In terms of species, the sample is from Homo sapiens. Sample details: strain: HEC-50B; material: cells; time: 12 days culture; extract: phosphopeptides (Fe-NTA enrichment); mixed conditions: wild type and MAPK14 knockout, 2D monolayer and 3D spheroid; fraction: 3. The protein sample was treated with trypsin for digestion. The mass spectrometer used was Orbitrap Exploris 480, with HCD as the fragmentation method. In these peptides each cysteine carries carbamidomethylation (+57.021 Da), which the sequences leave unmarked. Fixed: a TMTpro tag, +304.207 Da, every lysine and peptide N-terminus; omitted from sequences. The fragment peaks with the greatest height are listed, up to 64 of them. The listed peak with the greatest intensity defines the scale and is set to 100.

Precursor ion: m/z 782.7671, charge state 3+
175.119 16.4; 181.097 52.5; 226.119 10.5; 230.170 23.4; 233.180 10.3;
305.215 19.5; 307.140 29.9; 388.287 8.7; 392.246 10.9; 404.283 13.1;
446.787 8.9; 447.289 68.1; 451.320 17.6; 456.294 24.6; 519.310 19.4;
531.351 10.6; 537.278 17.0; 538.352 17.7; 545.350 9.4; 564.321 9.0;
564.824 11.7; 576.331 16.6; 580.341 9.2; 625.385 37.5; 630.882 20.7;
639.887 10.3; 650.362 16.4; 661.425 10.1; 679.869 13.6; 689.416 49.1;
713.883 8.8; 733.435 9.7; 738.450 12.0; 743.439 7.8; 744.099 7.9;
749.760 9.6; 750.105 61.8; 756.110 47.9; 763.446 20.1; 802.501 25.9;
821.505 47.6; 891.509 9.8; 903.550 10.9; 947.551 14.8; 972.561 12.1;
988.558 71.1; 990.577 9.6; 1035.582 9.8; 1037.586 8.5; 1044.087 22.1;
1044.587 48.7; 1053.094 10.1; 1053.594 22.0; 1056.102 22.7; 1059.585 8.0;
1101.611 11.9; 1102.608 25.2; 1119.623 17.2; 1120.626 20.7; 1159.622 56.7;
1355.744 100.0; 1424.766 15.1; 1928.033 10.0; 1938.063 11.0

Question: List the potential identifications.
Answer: SKS(+79.97)PVGNPQLIQFSR
Confidence in the match: very high
Next best: nothing close

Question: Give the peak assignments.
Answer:
175.119 y1
305.215 tag ion
392.246 b1
447.289 b3-H3PO4++
537.278 y4
545.350 b5-H3PO4++
630.882 b7-H3PO4++
650.362 y5
679.869 b7++
743.439 b9-H3PO4++
750.105 prec-H3PO4+++
763.446 y6
891.509 y7
988.558 y8
1102.608 y9
1159.622 y10
1355.744 y12
1424.766 y13-H3PO4
1938.063 b12

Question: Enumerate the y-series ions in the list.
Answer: y1, y4, y5, y6, y7, y8, y9, y10 and y12.